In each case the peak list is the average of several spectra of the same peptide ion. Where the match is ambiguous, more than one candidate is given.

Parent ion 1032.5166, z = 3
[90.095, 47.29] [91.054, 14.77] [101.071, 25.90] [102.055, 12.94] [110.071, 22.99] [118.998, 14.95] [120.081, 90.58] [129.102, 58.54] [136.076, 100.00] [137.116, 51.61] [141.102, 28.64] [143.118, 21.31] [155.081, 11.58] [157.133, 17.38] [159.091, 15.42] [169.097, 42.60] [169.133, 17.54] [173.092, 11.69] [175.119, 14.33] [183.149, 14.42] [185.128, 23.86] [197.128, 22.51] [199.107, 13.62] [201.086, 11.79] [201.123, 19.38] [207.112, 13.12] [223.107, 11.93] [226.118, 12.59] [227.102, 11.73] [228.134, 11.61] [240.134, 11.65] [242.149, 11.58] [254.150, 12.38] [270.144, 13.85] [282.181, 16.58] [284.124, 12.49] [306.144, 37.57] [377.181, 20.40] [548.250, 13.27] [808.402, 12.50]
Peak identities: {"y6": 548.25, "y8": 808.40, "b3": 306.14, "b4": 377.18, "y1-H2O": 129.10, "imm E": 102.06, "imm F": 120.08, "imm Y": 136.08}
Interpretation: AAYAVVDDGKRTLDDVIEGADIFLGCSGPK - 60%

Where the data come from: The biological material was derived from Escherichia coli. Fragmentation technique: HCD.